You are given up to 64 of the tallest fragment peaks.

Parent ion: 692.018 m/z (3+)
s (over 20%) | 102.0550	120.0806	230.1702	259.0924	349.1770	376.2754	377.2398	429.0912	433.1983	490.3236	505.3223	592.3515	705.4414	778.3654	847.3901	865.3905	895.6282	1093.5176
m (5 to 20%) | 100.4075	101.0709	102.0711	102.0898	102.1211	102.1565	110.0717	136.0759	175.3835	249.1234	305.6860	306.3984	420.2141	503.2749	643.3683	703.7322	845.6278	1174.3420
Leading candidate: [+229.1629]-W[+31.9898]NTDSVEEFLSEK[+229.1629]
Assignment confidence: good
PTMs: a TMT 6/10/11-plex tag on the N-terminus, dioxidation on W1 and a TMT 6/10/11-plex tag on K13
Molecular formula: C86[13C]8H142N18[15N]2O32
Share of listed intensity explained: 58%
Backbone bonds with an ion: 7 of 12
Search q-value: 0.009
Organism: Rattus norvegicus
Order not fixed by the main ion series: W1-D4, V6-E7, E8-F9
What each peak is: 376.2754 [y1] | 505.3223 [y2] | 592.3515 [y3] | 705.4414 [y4] | 778.3654 [b4] | 865.3905 [b5] | 1093.5176 [b7] | 847.3901 [b5-H2O] | 259.0924 [internal EE] | 102.0550 [Imm-E] | 120.0806 [Imm-F] | 230.1702 [intact tag]

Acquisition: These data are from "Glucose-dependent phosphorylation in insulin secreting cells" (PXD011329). Organism: Rattus norvegicus. RIPA lysis, TCEP reduction, iodoacetamide alkylation, methanol/chloroform precipitation, trypsin/LysC digestion, TMT10plex labelling and pooling, TiO2 phosphopeptide enrichment; nano RP-LC MS/MS on an LTQ Orbitrap Elite with C18 PepMap columns. Experimental condition: strain: INS-1E; material: cell lysate; medium: Krebs-Ringer bicarbonate HEPES buffer; multiplexed conditions: high glucose 16.7 mM and low glucose 2.5 mM at 5, 30 and 60 min. Peptides were produced with trypsin as the protease. The instrument in this experiment was LTQ Orbitrap Elite.